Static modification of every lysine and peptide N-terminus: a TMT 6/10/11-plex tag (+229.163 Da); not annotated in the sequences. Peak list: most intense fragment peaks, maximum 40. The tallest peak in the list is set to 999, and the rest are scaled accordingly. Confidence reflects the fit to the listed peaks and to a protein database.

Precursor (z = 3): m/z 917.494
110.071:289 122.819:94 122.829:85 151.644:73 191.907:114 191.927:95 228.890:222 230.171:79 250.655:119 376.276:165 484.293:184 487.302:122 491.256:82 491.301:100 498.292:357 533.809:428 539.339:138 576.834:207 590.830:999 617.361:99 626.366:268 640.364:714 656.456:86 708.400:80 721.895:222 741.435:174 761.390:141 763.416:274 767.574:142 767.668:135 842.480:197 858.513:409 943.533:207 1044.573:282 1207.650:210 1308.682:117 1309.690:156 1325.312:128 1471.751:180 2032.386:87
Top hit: LTLVSDHANVYTYTTTTTYK
Confidence: 99%
Modifications: only the fixed ones; Molecular formula: C119[13C]8H198N26[15N]2O39; Calculated monoisotopic mass: 2749.4580 Da; Explained intensity: 69%; Bonds covered: 14 of 19; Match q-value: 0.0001; Measured neutral mass: 2749.460 Da; Stretches of unproven order: L1-V4, S5-D6
Labelled peaks: 376.276 (y1); 539.339 (y2); 741.435 (y4); 842.480 (y5); 943.533 (y6); 1044.573 (y7); 1207.650 (y8); 1308.682 (y9); 1471.751 (y10); 656.456 (b4); 858.513 (b6); 498.292 (b7++); 533.809 (b8++); 590.830 (b9++); 640.364 (b10++); 721.895 (b11++); 763.416 (b12-H2O++); 110.071 (Imm-H); 230.171 (cleaved tag); 1309.690 (y9 isotope)

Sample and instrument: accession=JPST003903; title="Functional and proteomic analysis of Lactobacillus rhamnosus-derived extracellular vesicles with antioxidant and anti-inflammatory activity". organism=Lacticaseibacillus rhamnosus. Sample details: strain: BS-Pro-8 (KCTC 15876BP); material: bacterial vesicles (extracellular vesicles and cell-derived vesicles, pooled); method: TMT 6-plex, nano-LC C18, Orbitrap Exploris 480; tmt channels: extracellular vesicles and cell-derived vesicles. Proteins were proteolysed with trypsin. The peptide ions were fragmented by HCD.